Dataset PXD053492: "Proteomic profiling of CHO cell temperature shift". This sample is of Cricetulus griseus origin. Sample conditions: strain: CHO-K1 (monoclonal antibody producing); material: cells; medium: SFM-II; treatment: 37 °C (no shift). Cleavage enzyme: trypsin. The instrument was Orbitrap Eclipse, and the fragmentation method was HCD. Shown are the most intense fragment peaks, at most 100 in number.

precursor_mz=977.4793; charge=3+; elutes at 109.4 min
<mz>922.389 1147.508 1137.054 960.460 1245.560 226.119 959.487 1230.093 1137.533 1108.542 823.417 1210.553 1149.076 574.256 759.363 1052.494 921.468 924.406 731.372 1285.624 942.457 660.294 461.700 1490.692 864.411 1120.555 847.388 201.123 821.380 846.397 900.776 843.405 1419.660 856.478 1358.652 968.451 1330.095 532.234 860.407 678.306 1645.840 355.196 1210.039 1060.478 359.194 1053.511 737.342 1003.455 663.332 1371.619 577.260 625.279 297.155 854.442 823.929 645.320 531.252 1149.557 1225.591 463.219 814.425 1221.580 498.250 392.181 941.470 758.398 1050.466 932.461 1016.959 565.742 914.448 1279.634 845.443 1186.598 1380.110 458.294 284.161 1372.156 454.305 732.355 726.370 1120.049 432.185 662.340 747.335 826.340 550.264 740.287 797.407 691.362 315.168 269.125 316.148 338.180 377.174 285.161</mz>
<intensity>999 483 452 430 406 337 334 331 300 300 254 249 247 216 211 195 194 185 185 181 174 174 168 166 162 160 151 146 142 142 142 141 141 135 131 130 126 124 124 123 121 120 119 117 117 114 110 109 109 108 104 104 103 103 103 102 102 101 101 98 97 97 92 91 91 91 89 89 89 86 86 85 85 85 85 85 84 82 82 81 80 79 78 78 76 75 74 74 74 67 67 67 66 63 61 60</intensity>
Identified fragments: 823.417 (y7); 1225.591 (y11); 1419.660 (y13); 1490.692 (y14); 1003.455 (y19^2); 1108.542 (y21^2); 1137.054 (y22^2); 1230.093 (y23^2); 1279.634 (y24^2); 1358.652 (y26^2); 201.123 (y2-NH3); 226.119 (y4-NH3^2); 737.342 (y14-NH3^2); 1221.580 (y23-NH3^2); 284.161 (b3-H2O); 355.196 (b4-H2O)
Top hit: ITSAVWGPLGECIIAGHESGELNQYSAK, probability 90%
PTMs: none
Theoretical neutral mass: 2929.4280 Da
Precursor error: -4.1 ppm
Intensity explained: 21%
Cleavages seen: 10 of 27
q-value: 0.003
Species: Cricetulus griseus
Measured neutral mass: 2929.416 Da